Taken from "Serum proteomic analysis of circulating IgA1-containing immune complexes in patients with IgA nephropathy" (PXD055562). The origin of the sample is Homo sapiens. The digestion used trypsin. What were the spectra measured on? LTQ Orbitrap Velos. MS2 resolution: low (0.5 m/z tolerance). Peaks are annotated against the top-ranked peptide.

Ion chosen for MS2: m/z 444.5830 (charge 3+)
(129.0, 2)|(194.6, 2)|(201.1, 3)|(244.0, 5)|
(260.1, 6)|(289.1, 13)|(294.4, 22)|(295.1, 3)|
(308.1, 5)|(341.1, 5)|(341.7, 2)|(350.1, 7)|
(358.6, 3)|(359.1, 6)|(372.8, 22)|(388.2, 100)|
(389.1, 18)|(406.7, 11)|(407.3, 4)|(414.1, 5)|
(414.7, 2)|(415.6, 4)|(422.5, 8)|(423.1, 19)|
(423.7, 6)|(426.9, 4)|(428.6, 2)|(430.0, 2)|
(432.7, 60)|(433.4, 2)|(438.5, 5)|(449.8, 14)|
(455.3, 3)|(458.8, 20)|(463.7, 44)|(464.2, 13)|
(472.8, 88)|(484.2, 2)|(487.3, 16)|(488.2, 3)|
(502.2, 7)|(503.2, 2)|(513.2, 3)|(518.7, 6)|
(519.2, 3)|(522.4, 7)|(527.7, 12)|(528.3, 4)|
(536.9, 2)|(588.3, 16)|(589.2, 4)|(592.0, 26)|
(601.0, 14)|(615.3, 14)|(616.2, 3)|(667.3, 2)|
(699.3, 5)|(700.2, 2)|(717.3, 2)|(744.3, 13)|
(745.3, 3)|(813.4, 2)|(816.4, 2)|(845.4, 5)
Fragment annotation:
- 289.1: y2
- 388.2: y3
- 487.3: y4
- 588.3: y5
- 294.4: y5 2+
- 717.3: y6
- 359.1: y6 2+
- 415.6: y7 2+
- 536.9: y9 2+
- 601.0: y10 2+
- 260.1: b2
- 502.2: b4
- 615.3: b5
- 308.1: b5 2+
- 744.3: b6
- 372.8: b6 2+
- 845.4: b7
- 423.1: b7 2+
- 472.8: b8 2+
- 522.4: b9 2+
- 699.3: y6-H2O
- 406.7: y7-H2O 2+
- 527.7: y9-H2O 2+
- 592.0: y10-H2O 2+
- 484.2: b4-H2O
- 488.2: y4 isotope
- 503.2: b4 isotope
- 589.2: y5 isotope
- 616.2: b5 isotope
- 700.2: y6-H2O isotope
- 745.3: b6 isotope
Plausible peptides: {"MKELLETVVNR": "high"}
Formula: C57H102N16O18S | Mass error: -0.5 ppm | Intensity explained: 63% | Protein: Apolipoprotein C-IV (APOC4, P55056) | Order not shown by the fragments: E3-L4, N10-R11